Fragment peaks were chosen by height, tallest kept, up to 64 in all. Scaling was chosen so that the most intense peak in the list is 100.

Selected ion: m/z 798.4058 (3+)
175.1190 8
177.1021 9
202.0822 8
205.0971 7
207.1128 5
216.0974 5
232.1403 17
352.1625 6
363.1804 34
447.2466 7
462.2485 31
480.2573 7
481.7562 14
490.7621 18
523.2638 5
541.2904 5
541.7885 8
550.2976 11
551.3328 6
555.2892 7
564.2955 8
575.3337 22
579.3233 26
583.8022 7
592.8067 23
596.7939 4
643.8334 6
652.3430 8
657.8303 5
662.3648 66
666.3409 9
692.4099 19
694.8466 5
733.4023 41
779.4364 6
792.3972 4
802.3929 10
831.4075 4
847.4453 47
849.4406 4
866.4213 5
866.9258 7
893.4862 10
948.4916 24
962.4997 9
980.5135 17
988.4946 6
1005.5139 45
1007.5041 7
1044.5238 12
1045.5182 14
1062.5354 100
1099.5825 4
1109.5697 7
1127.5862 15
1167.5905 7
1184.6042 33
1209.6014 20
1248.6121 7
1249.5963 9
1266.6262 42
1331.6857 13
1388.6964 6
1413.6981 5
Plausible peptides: {"KVDHVLSNSFGFGGTNASLVMGR": "99%"}
Modified residues: none | Bonds covered: 19 of 22 | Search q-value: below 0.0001 | From protein: 3-oxoacyl-[acyl-carrier-protein] synthase 2 (Pden_2904, A1B644) | Precursor neutral mass: 2392.196 Da
Identified fragments:
175.1190 8 y1+
177.1021 9 internal-FG-CO
202.0822 8 internal-SN
205.0971 7 internal-FG
207.1128 5 unassigned
216.0974 5 internal-TN
232.1403 17 y2+
352.1625 6 internal-VDH
363.1804 34 y3+
447.2466 7 b8++
462.2485 31 y4+
480.2573 7 b4+
481.7562 14 b9-H2O++
490.7621 18 b9++
523.2638 5 y11-NH3++
541.2904 5 unassigned
541.7885 8 unassigned
550.2976 11 unassigned
551.3328 6 a5+
555.2892 7 b10-H2O++
564.2955 8 b10++
575.3337 22 y5+
579.3233 26 b5+
583.8022 7 b11-H2O++
592.8067 23 b11++
596.7939 4 y12-NH3++
643.8334 6 unassigned
652.3430 8 unassigned
657.8303 5 b12-NH3++
662.3648 66 y6+
666.3409 9 b12++
692.4099 19 b6+
694.8466 5 b13++
733.4023 41 y7+
779.4364 6 b7+
792.3972 4 prec-H2O+++
802.3929 10 unassigned
831.4075 4 unassigned
847.4453 47 y8+
849.4406 4 unassigned
866.4213 5 b17++
866.9258 7 b17++ 13C
893.4862 10 b8+
948.4916 24 y9+
962.4997 9 b9-H2O+
980.5135 17 b9+
988.4946 6 y10-NH3+
1005.5139 45 y10+
1007.5041 7 b20-NH3++
1044.5238 12 y11-H2O+
1045.5182 14 y11-NH3+
1062.5354 100 y11+
1099.5825 4 a10+
1109.5697 7 b10-H2O+
1127.5862 15 b10+
1167.5905 7 unassigned
1184.6042 33 b11+
1209.6014 20 y12+
1248.6121 7 y13-H2O+
1249.5963 9 y13-NH3+
1266.6262 42 y13+
1331.6857 13 b12+
1388.6964 6 b13+
1413.6981 5 y14+

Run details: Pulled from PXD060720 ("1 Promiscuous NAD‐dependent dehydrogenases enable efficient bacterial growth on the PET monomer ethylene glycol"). Organism(s): Paracoccus denitrificans SD1. Sample details: material: cells. The peptides come from proteins digested with trypsin. MS instrument: Orbitrap Exploris 480 | fragmentation: HCD.